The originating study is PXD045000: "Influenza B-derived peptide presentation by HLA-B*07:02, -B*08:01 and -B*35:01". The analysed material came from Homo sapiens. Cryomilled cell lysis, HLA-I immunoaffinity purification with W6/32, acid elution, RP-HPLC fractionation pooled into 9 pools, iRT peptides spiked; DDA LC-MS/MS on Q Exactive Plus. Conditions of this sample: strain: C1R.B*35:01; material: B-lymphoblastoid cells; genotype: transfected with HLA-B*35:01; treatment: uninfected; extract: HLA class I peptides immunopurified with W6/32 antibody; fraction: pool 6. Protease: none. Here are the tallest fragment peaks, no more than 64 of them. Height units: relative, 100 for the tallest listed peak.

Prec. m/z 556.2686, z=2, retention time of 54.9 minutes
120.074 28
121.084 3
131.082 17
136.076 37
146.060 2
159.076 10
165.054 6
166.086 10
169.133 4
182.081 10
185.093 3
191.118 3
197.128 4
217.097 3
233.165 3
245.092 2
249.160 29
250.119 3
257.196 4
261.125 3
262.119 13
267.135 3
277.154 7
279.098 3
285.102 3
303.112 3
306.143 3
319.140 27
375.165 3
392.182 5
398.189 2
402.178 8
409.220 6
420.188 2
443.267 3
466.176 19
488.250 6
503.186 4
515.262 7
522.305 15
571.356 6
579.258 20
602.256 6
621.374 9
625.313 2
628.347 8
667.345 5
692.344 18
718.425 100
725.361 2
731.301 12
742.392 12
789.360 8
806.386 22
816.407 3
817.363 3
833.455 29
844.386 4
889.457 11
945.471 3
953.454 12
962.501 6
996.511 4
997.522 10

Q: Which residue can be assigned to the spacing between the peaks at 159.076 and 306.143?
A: A gap of 147.067 fits phenylalanine (F), residue mass 147.068.

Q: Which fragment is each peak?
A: 182.081 [y1], 319.140 [y2], 466.176 [y3], 579.258 [y4], 692.344 [y5], 806.386 [y6], 953.454 [y7], 159.076 [b2], 306.143 [b3], 420.188 [b4], 742.392 [y6-CH4SO], 789.360 [y6-NH3], 889.457 [y7-CH4SO], 402.178 [b4-H2O], 515.262 [b5-H2O], 628.347 [b6-H2O], 131.082 [a2], 398.189 [int. LM[Oxidation]H], 136.076 [imm(Y)]

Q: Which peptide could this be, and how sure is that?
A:
- SAFNLLM[Oxidation]HY (almost certain)